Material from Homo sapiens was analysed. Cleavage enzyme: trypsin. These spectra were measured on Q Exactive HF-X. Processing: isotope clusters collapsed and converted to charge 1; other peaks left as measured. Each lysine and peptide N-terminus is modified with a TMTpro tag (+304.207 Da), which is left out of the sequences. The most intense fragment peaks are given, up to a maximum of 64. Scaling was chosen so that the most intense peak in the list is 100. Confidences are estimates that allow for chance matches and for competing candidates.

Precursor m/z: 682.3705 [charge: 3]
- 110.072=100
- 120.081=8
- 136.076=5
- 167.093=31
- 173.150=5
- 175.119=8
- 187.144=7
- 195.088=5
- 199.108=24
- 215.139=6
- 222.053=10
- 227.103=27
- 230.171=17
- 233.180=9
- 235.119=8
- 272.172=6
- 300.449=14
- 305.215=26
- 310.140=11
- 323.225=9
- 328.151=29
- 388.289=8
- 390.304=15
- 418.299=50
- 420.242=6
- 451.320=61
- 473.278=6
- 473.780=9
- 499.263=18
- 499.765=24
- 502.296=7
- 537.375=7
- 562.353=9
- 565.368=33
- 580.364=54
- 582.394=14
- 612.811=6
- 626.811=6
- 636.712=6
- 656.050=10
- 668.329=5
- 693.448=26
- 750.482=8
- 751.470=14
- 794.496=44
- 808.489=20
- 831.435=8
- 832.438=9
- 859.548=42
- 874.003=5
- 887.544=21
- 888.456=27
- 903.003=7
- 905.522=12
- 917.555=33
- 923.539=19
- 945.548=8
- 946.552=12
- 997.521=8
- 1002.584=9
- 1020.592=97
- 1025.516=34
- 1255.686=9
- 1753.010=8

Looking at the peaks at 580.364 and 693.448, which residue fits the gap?
The gap is 113.084, which matches leucine or isoleucine (L/I), residue mass 113.084.

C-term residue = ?
K, lysine.

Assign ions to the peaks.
[(110.072, "immonium H"), (305.215, "whole tag"), (310.140, "internal PET-H2O"), (328.151, "internal PET"), (420.242, "b1"), (451.320, "y1"), (562.353, "y2-H2O"), (580.364, "y2"), (693.448, "y3"), (794.496, "y4"), (905.522, "y5-H2O"), (923.539, "y5"), (997.521, "a6"), (1002.584, "y6-H2O"), (1020.592, "y6"), (1025.516, "b6")]

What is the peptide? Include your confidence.
DMHHSLPETLEK
Est. probability: 0.99
Competing matches: -

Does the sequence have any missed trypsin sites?
It has none.

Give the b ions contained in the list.
b1 and b6.

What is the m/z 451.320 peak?
The m/z 451.320 peak is y1, meaning the last residue (K), charge 1+.